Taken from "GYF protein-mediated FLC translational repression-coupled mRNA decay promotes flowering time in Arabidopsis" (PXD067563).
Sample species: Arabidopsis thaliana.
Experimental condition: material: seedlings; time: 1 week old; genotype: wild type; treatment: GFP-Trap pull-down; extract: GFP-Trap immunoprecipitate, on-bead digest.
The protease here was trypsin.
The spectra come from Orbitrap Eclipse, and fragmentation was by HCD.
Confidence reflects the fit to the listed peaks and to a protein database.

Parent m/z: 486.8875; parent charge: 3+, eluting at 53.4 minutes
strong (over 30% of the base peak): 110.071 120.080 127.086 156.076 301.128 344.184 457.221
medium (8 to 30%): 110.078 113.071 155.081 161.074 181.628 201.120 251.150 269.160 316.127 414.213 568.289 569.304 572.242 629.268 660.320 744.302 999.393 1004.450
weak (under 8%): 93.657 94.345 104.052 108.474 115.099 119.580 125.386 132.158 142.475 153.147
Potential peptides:
1) GPYHLFDGDGMLH [high, 99%]
Precursor mass error: +0.6 ppm; Bonds covered: 9 of 12; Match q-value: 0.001; Neutral mass: 1457.641 Da; Peptide ends: one end was not made by the enzyme
Annotated peaks: y1 at 156.076, y2 at 269.160, y4 at 457.221, y5 at 572.242, y6 at 629.268, y7 at 744.302, y9 at 1004.450, b2 at 155.081, b5 at 568.289, y2-H2O at 251.150, a2 at 127.086, int YH at 301.128, int YHL at 414.213, immonium M at 104.052, immonium H at 110.071, immonium F at 120.080